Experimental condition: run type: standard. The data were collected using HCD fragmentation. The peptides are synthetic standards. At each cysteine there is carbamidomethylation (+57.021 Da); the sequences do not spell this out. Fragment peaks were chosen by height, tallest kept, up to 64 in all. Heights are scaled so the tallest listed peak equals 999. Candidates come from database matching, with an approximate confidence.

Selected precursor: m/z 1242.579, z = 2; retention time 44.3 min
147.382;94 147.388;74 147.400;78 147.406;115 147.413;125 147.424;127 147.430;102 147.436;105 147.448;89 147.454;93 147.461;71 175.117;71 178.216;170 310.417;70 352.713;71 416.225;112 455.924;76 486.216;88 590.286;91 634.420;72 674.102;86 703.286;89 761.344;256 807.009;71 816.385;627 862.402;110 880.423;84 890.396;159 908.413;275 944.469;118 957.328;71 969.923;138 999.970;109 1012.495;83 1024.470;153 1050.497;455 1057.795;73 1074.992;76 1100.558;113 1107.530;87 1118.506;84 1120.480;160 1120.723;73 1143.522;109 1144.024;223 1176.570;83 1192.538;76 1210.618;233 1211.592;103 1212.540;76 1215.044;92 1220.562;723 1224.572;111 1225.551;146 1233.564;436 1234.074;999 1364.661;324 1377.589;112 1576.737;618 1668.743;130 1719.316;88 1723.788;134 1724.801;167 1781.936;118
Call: TPADTGFAFPDWAYKPESSPGSR - 99%
Mods: none | Chemical formula: C113H158N28O36 | Theoretical neutral mass: 2483.1394 Da | Share of listed intensity explained: 57% | Bond coverage: 12 of 22
Ions assigned: 175.117 is y1, 416.225 is y4, 486.216 is b5, 590.286 is y6, 761.344 is b8, 816.385 is y8, 862.402 is y15²⁺, 890.396 is b9-H2O, 908.413 is b9, 944.469 is y9, 999.970 is y18²⁺, 1050.497 is y19²⁺, 1074.992 is b20-NH3²⁺, 1107.530 is y10, 1120.480 is b11, 1143.522 is y21²⁺, 1144.024 is y21²⁺ isotope, 1233.564 is precursor-H2O²⁺, 1234.074 is precursor-NH3²⁺, 1364.661 is y12, 1377.589 is b13, 1576.737 is y14, 1668.743 is b15, 1723.788 is y15, 1724.801 is y15 isotope